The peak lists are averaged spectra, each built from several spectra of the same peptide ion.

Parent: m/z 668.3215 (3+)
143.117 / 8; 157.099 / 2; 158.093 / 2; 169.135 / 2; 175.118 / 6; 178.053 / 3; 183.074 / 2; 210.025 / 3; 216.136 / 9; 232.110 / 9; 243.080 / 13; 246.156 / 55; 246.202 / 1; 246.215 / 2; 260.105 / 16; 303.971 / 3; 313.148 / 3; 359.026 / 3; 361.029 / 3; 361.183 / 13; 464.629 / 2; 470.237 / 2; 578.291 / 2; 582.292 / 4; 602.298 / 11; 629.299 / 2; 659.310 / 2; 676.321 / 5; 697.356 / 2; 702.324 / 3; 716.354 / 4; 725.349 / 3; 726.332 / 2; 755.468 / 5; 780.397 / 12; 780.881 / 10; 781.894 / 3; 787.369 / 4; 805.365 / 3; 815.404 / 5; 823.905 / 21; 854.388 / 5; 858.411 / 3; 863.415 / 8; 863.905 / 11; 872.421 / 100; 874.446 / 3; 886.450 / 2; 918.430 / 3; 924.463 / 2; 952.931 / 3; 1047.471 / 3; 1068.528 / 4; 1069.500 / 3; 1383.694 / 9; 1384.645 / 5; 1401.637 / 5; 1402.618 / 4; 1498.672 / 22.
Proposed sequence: VC[Carbamidomethyl]PSGALDREIESIDDAR
Confidence: very high, 99%
Calculated mass: 2001.9426 Da
Backbone bonds with an ion: 12 of 17
From protein: Ferredoxin-type protein NapG (napG, P0AAL3)
Residues: 110-127
Protein's organism: Escherichia coli
Stretches of unproven order: V1-C2, G5-A6, L7-D8, S13-D15
Fragment ions: {"175.118": "y1", "246.156": "y2", "361.183": "y3", "676.321": "y6", "805.365": "y7", "918.430": "y8", "1047.471": "y9", "602.298": "y10^2", "716.354": "y12^2", "780.397": "y14^2", "823.905": "y15^2", "872.421": "y16^2", "260.105": "b2", "158.093": "y1-NH3", "659.310": "y6-NH3", "787.369": "y7-H2O", "815.404": "y15-NH3^2", "863.415": "y16-H2O^2", "863.905": "y16-NH3^2", "232.110": "a2", "313.148": "PSGA internal"}

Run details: Material from Escherichia coli was analysed. The experiment used HCD for fragmentation.